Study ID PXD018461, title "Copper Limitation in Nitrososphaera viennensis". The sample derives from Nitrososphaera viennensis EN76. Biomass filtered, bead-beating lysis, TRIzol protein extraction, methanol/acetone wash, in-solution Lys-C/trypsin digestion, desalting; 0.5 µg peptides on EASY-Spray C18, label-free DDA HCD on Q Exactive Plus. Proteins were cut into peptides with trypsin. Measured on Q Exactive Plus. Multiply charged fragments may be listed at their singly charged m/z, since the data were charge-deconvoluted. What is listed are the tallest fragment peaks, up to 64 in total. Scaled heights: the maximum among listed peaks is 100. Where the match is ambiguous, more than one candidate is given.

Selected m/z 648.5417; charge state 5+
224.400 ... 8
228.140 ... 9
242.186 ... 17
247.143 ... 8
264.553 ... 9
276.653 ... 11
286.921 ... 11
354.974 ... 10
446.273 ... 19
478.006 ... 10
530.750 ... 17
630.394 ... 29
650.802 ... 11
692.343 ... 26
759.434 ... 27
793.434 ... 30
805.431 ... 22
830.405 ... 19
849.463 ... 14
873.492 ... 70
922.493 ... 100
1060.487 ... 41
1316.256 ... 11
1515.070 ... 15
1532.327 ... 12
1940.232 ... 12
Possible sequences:
  MKPTAYLVNTSRGEIIDENALYEALKNGK | possible
Neutral mass: 3237.672 Da
Explained peaks: 446.273 y(4); 630.394 y(6); 692.343 b(6); 759.434 y(7); 805.431 b(7); 922.493 y(8)